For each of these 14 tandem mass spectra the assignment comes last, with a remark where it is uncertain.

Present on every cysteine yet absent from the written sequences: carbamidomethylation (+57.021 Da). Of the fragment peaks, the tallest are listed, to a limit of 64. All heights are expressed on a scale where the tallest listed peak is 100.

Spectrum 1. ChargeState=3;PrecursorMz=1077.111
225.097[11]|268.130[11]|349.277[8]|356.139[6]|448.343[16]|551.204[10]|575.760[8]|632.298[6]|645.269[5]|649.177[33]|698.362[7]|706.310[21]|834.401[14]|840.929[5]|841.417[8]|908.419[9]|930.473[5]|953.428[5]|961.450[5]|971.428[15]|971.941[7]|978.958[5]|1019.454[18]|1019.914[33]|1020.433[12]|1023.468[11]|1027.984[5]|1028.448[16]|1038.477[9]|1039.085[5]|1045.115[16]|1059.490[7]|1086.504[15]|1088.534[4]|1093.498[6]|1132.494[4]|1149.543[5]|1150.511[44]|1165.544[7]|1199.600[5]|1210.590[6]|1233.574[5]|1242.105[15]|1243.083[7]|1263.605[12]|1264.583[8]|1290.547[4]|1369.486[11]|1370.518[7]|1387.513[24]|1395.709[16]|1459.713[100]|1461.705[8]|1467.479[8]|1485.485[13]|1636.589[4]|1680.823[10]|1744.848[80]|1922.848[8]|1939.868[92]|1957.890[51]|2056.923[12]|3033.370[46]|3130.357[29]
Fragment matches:
| m/z | ion |
|---|---|
| 225.097 | b2 |
| 356.139 | b3 |
| 551.204 | b12-H3PO4(2+) |
| 575.760 | y11(2+) |
| 632.298 | y12(2+) |
| 649.177 | b6-H3PO4 |
| 706.310 | y6 |
| 834.401 | y7 |
| 1019.454 | y9-NH3 |
| 1059.490 | y21(2+) |
| 1086.504 | y11-CH4SO |
| 1093.498 | y10 |
| 1132.494 | y11-H2O |
| 1150.511 | y11 |
| 1199.600 | y12-CH4SO |
| 1233.574 | y26-NH3(2+) |
| 1242.105 | y26(2+) |
| 1263.605 | y12 |
| 1290.547 | b28-H3PO4(2+) |
| 1387.513 | b15-H3PO4 |
| 1395.709 | y14-CH4SO |
| 1459.713 | y14 |
| 1467.479 | b15-H2O |
| 1485.485 | b15 |
| 1744.848 | y17 |
Proposed peptide: SHMS(+79.97)GS(+79.97)PGPGGSNTAPSTPVIGGSDKPGM(+15.99)EEK
Match confidence: fairly high, 85%
Other possibilities: n/a
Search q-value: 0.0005
Taxon: Homo sapiens

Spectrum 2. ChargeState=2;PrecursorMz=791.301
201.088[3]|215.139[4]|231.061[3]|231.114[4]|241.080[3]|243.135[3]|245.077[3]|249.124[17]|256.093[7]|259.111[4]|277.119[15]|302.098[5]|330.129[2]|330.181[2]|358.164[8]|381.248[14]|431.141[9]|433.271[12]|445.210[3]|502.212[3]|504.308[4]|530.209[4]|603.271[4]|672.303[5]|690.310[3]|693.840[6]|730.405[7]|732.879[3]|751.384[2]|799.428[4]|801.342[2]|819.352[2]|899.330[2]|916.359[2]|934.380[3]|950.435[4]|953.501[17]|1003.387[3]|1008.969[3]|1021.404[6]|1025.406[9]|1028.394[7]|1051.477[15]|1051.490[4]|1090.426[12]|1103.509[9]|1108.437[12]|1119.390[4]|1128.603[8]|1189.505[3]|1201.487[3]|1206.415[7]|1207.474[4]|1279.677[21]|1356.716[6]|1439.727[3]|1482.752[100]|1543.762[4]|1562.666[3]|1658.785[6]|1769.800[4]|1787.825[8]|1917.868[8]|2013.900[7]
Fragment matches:
| m/z | ion |
|---|---|
| 249.124 | a2 |
| 259.111 | b2-H2O |
| 277.119 | b2 |
| 445.210 | b4-H2O |
| 603.271 | y6-H3PO4 |
| 690.310 | y7-H3PO4 |
| 819.352 | y8-H3PO4 |
| 899.330 | y8-H2O |
| 934.380 | y9-H3PO4 |
| 1021.404 | y10-H3PO4 |
| 1108.437 | y11-H3PO4 |
| 1119.390 | y10 |
| 1206.415 | y11 |
Proposed peptide: EFVSSDESS(+79.97)SGENK
Match confidence: low, 45%
Other possibilities: EFVSSDESSS(+79.97)GENK (low, 40%); EFVSSDES(+79.97)SSGENK (very low, 10%)
The fragments leave the site open.
Taxon: Homo sapiens

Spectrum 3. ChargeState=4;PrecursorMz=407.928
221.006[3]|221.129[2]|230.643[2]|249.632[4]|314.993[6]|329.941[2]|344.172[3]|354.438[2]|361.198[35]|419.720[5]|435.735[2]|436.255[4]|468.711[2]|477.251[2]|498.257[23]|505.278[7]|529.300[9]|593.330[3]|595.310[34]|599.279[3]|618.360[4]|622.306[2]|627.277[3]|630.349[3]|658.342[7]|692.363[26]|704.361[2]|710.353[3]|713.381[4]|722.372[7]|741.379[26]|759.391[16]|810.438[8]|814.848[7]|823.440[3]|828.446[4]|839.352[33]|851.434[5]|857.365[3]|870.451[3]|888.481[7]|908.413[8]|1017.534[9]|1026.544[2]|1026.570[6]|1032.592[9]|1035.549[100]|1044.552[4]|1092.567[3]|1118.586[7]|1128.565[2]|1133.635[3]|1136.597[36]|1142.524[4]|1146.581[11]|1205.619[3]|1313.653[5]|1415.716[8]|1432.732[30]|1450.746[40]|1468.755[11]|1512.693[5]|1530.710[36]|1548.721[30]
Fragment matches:
| m/z | ion |
|---|---|
| 230.643 | b3(2+) |
| 249.632 | y3(2+) |
| 344.172 | y2-NH3 |
| 361.198 | y2 |
| 468.711 | b7-H3PO4(2+) |
| 498.257 | y3 |
| 529.300 | b4-H3PO4 |
| 595.310 | y4 |
| 599.279 | a4 |
| 627.277 | b4 |
| 658.342 | b5-H3PO4 |
| 692.363 | y5 |
| 814.848 | precursor(2+) |
| 839.352 | b6-H3PO4 |
Proposed peptide: FRRS(+79.97)ET(+79.97)PPHWR
Match confidence: high, 99%
Other possibilities: n/a
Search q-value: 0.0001
Taxon: Homo sapiens

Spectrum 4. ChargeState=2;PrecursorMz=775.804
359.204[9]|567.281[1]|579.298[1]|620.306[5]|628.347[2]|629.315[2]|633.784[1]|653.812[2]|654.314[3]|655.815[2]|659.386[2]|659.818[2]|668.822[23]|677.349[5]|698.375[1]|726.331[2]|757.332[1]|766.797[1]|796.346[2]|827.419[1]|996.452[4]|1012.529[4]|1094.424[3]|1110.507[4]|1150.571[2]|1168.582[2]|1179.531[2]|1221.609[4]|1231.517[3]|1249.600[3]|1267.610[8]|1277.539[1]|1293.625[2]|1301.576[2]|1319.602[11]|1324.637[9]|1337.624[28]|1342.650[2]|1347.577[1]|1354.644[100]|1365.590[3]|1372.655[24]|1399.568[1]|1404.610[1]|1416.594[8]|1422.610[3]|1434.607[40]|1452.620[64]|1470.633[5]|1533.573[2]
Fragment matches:
| m/z | ion |
|---|---|
| 359.204 | y3 |
| 633.784 | y11-H3PO4(2+) |
| 698.375 | y6-H3PO4 |
| 766.797 | precursor-H2O(2+) |
| 796.346 | y6 |
| 827.419 | y7-H3PO4 |
| 1012.529 | y9-H3PO4 |
| 1094.424 | b10-H3PO4 |
| 1110.507 | y9 |
| 1179.531 | y10-H3PO4 |
Proposed peptide: DASS(+79.97)GKENRS(+79.97)PSR
Match confidence: medium, 70%
Other possibilities: DAS(+79.97)SGKENRS(+79.97)PSR (very low, 20%)
The fragments leave the site open.
Taxon: Homo sapiens

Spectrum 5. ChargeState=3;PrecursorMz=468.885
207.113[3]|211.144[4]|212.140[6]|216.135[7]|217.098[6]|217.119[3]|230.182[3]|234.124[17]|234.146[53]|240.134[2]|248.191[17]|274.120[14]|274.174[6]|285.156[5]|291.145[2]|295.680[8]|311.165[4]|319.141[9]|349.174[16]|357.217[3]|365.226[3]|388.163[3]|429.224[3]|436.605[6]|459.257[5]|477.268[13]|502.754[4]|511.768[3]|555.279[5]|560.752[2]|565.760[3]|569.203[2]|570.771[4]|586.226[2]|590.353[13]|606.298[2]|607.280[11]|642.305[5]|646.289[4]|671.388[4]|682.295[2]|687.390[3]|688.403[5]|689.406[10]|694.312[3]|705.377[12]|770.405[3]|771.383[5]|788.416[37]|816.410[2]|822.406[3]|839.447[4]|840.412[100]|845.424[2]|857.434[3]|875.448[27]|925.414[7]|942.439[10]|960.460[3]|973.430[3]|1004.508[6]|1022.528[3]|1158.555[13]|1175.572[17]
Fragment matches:
| m/z | ion |
|---|---|
| 216.135 | y2-H2O |
| 217.119 | y2-NH3 |
| 234.146 | y2 |
| 285.156 | b3 |
| 295.680 | y5(2+) |
| 319.141 | internal GNF |
| 349.174 | y3 |
| 357.217 | internal DIK |
| 459.257 | y4-H2O |
| 477.268 | y4 |
| 511.768 | y9-H3PO4(2+) |
| 560.752 | y9(2+) |
| 590.353 | y5 |
| 646.289 | y11(2+) |
| 705.377 | y6 |
| 788.416 | y7-H3PO4 |
| 875.448 | y8-H3PO4 |
| 973.430 | y8 |
| 1022.528 | y9-H3PO4 |
Proposed peptide: IGNFST(+79.97)DIKDSK
Match confidence: low, 55%
Other possibilities: IGNFS(+79.97)TDIKDSK (low, 45%)
The fragments leave the site open.
Taxon: Homo sapiens

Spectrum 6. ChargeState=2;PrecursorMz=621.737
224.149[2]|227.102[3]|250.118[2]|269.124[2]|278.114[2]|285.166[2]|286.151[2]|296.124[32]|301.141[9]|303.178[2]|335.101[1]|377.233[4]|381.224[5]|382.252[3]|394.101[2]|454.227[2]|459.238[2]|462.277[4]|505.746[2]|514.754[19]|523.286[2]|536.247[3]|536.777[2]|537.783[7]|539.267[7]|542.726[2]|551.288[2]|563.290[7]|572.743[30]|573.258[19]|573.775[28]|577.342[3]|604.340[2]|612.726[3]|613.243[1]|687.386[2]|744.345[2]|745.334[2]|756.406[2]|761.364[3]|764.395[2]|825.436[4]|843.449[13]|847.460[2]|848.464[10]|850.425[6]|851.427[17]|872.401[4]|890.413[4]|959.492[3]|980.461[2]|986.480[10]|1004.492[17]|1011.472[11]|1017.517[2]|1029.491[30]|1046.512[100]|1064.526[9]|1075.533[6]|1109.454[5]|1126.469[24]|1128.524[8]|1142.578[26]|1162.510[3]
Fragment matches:
| m/z | ion |
|---|---|
| 269.124 | b2-NH3 |
| 286.151 | b2 |
| 296.124 | b4-H2O(2+) |
| 536.247 | y4-H3PO4 |
| 572.743 | precursor-H3PO4(2+) |
| 612.726 | precursor-H2O(2+) |
Proposed peptide: ERS(+79.97)RS(+79.97)YER
Match confidence: medium, 80%
Other possibilities: n/a

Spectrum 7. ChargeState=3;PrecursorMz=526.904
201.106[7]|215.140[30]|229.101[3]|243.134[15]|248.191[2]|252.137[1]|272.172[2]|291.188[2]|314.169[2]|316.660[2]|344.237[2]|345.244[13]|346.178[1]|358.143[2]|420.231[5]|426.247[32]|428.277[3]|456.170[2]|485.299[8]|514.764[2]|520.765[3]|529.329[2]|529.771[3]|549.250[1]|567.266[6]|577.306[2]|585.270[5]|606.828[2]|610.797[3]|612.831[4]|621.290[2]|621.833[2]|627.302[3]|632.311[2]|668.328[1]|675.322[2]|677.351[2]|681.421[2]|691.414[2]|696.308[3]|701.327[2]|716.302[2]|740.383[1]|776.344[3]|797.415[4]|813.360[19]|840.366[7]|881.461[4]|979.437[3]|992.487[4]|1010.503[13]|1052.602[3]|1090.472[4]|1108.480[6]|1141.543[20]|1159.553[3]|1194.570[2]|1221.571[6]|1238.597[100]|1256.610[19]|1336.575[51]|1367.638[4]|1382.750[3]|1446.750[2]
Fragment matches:
| m/z | ion |
|---|---|
| 201.106 | internal PM-CO |
| 215.140 | a2 |
| 229.101 | internal PM |
| 243.134 | b2 |
| 252.137 | internal PGP |
| 272.172 | y2 |
| 358.143 | internal EPM |
| 426.247 | y4 |
| 881.461 | y8-H3PO4 |
| 979.437 | y8 |
| 1010.503 | y9-H3PO4 |
| 1090.472 | y9-H2O |
| 1108.480 | y9 |
| 1141.543 | y10-H3PO4 |
| 1238.597 | y11-H3PO4 |
| 1336.575 | y11 |
| 1367.638 | y12-H3PO4 |
Proposed peptide: LEPMETERS(+79.97)PGPR
Match confidence: fairly high, 95%
Other possibilities: n/a
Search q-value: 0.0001
Taxon: Homo sapiens

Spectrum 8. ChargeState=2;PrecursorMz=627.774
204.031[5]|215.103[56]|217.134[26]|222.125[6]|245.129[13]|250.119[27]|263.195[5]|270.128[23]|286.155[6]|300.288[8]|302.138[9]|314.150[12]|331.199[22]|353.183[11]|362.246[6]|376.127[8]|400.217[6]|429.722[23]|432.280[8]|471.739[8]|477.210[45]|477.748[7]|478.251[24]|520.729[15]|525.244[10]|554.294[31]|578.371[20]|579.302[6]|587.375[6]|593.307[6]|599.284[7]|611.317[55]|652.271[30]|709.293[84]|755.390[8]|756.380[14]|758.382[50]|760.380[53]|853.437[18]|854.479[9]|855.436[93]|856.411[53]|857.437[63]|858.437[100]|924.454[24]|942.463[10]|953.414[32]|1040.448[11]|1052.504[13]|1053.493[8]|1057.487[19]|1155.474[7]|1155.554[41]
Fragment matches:
| m/z | ion |
|---|---|
| 215.103 | b2 |
| 217.134 | internal PF-CO |
| 245.129 | internal PF |
| 302.138 | b3 |
| 331.199 | y3 |
| 400.217 | y4-H3PO4 |
| 471.739 | y10-H3PO4(2+) |
| 477.210 | y9(2+) |
| 520.729 | y10(2+) |
| 554.294 | y6-H3PO4 |
| 611.317 | y7-H3PO4 |
| 652.271 | y6 |
| 709.293 | y7 |
| 758.382 | y8-H3PO4 |
| 855.436 | y9-H3PO4 |
| 942.463 | y10-H3PO4 |
| 953.414 | y9 |
| 1040.448 | y10 |
| 1155.474 | y11 |
Proposed peptide: VDSPFGPGS(+79.97)PSK
Match confidence: high, 98%
Other possibilities: n/a
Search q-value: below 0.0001
Taxon: Homo sapiens

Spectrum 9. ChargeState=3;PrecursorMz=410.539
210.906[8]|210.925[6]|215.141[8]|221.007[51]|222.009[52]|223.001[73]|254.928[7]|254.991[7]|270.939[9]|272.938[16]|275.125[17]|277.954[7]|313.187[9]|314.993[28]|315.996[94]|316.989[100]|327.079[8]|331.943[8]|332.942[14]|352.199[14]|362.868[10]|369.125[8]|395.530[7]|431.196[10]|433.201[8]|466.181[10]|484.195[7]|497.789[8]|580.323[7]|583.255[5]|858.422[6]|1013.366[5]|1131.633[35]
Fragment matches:
| m/z | ion |
|---|---|
| 275.125 | b2 |
| 433.201 | b4 |
| 497.789 | y9-H3PO4(2+) |
Proposed peptide: HHASIS(+79.97)ELKK
Match confidence: low, 50%
Other possibilities: HHAS(+79.97)ISELKK (low, 40%)
The fragments leave the site open.
Taxon: Homo sapiens

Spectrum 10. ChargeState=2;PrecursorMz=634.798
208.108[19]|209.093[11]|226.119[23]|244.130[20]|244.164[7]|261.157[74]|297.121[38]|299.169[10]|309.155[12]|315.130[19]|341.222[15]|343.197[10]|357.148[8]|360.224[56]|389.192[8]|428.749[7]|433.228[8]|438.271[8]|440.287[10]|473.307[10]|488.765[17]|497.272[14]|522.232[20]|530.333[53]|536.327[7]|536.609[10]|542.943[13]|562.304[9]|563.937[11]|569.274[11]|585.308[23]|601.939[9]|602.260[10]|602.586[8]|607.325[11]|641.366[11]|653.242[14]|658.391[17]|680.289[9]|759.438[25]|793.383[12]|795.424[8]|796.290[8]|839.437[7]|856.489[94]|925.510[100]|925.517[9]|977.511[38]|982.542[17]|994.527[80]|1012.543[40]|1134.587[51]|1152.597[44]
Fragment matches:
| m/z | ion |
|---|---|
| 244.130 | y2-NH3 |
| 261.157 | y2 |
| 315.130 | b4-H3PO4 |
| 343.197 | y3-NH3 |
| 360.224 | y3 |
| 428.749 | y8(2+) |
| 473.307 | y4 |
| 497.272 | internal PTQGI |
| 530.333 | y5 |
| 641.366 | y6-NH3 |
| 658.391 | y6 |
| 759.438 | y7 |
| 796.290 | b8 |
| 856.489 | y8 |
| 925.510 | y9-H3PO4 |
| 1012.543 | y10-H3PO4 |
Proposed peptide: TGSS(+79.97)PTQGIVNK
Match confidence: fairly high, 90%
Other possibilities: TGS(+79.97)SPTQGIVNK (very low, 5%)
The fragments leave the site open.
Taxon: Homo sapiens

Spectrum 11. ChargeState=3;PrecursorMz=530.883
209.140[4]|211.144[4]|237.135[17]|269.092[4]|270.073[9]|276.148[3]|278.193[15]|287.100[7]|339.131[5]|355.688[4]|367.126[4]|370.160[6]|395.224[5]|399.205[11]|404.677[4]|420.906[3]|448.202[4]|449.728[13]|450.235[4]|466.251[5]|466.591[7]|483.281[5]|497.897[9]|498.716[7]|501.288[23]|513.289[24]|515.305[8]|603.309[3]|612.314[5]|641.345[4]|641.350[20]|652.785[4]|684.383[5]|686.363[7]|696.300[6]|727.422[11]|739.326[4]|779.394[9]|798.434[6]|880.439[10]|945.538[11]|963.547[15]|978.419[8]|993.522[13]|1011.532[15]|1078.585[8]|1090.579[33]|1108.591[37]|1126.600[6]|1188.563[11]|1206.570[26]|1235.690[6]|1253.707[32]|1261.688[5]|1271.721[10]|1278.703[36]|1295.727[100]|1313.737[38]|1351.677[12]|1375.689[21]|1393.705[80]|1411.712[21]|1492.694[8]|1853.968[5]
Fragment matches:
| m/z | ion |
|---|---|
| 269.092 | b3-H2O |
| 270.073 | b3-NH3 |
| 287.100 | b3 |
| 367.126 | b4-NH3 |
| 370.160 | y6(2+) |
| 404.677 | y7-H3PO4(2+) |
| 448.202 | y8-H3PO4(2+) |
| 498.716 | y9-H3PO4(2+) |
| 641.350 | y6-H3PO4 |
| 652.785 | y11(2+) |
| 739.326 | y6 |
| 1206.570 | y11-H3PO4 |
Proposed peptide: GNDPLTSS(+79.97)PGRS(+79.97)SR
Match confidence: low, 45%
Other possibilities: GNDPLTSS(+79.97)PGRSS(+79.97)R (low, 40%)
The fragments leave the site open.
Taxon: Homo sapiens

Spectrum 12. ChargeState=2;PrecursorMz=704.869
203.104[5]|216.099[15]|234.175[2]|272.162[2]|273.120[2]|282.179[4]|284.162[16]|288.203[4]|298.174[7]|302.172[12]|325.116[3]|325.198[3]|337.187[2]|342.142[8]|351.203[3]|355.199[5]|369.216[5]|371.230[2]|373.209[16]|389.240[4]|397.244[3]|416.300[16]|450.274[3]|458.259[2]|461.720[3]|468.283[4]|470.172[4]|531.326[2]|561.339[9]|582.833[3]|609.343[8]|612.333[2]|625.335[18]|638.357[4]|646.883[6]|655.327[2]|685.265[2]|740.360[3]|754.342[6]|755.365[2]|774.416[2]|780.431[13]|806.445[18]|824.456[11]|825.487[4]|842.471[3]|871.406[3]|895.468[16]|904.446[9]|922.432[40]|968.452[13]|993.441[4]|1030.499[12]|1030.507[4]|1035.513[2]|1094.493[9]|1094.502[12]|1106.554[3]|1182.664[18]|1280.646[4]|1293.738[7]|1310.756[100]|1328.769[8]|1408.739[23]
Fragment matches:
| m/z | ion |
|---|---|
| 325.198 | b3-H3PO4 |
| 416.300 | y3 |
| 531.326 | y4 |
| 582.833 | b11-H3PO4(2+) |
| 774.416 | y7 |
| 780.431 | b8-H3PO4 |
| 895.468 | b9-H3PO4 |
| 993.441 | b9 |
| 1408.739 | precursor |
Proposed peptide: RVS(+79.97)LVGADDLRK
Match confidence: fairly high, 90%
Other possibilities: n/a
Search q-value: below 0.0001
Taxon: Homo sapiens

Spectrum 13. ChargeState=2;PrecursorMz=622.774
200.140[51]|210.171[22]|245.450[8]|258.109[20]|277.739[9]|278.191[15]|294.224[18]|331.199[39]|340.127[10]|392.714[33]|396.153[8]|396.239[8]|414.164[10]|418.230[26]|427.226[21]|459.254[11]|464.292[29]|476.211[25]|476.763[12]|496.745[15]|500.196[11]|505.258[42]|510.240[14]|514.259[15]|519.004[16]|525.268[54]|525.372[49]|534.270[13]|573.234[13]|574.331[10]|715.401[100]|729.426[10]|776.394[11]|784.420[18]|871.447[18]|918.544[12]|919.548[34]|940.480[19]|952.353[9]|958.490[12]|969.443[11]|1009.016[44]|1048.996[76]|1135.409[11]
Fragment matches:
| m/z | ion |
|---|---|
| 258.109 | b3-H2O |
| 331.199 | y3 |
| 392.714 | y8-H3PO4(2+) |
| 418.230 | y4 |
| 476.211 | y9-H2O(2+) |
| 505.258 | y5 |
| 715.401 | y7 |
| 784.420 | y8-H3PO4 |
| 871.447 | y9-H3PO4 |
| 958.490 | y10-H3PO4 |
Proposed peptide: TSSSS(+79.97)PLSSPSK
Match confidence: high, 98%
Other possibilities: n/a
Taxon: Homo sapiens

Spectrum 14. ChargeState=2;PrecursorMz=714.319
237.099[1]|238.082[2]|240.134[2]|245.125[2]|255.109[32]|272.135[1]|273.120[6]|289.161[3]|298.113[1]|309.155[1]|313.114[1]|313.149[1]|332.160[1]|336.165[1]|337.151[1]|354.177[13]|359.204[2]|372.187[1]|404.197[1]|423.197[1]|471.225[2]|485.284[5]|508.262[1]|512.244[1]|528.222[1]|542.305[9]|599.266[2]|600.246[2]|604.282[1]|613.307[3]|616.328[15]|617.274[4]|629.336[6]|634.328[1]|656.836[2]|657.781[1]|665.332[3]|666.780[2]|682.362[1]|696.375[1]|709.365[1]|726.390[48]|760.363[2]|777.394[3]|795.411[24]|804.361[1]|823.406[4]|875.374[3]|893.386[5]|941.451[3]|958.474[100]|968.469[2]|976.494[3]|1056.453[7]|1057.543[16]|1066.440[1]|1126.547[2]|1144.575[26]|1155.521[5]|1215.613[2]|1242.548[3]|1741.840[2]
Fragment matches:
| m/z | ion |
|---|---|
| 245.125 | a3 |
| 255.109 | b3-H2O |
| 272.135 | y2-NH3 |
| 273.120 | b3 |
| 289.161 | y2 |
| 354.177 | b4-H2O |
| 372.187 | b4 |
| 485.284 | y4 |
| 542.305 | y5 |
| 629.336 | y6 |
| 665.332 | precursor-H3PO4(2+) |
| 709.365 | y7-NH3 |
| 726.390 | y7 |
| 795.411 | y8-H3PO4 |
| 875.374 | y8-H2O |
| 893.386 | y8 |
| 958.474 | y9-H3PO4 |
| 1056.453 | y9 |
| 1057.543 | y10-H3PO4 |
| 1144.575 | y11-H3PO4 |
| 1155.521 | y10 |
| 1215.613 | y12-H3PO4 |
| 1242.548 | y11 |
Proposed peptide: NASVYS(+79.97)PSGPVNR
Match confidence: high, 99%
Other possibilities: n/a
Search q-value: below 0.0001
Taxon: Homo sapiens

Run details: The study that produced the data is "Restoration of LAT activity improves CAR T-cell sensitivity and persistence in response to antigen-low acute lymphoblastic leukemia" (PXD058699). Material from Homo sapiens was analysed. Digestion: trypsin. Data acquired on Q Exactive HF-X. These are deconvoluted peaks, so an ion of higher charge, the precursor included, can appear at its 1+ m/z.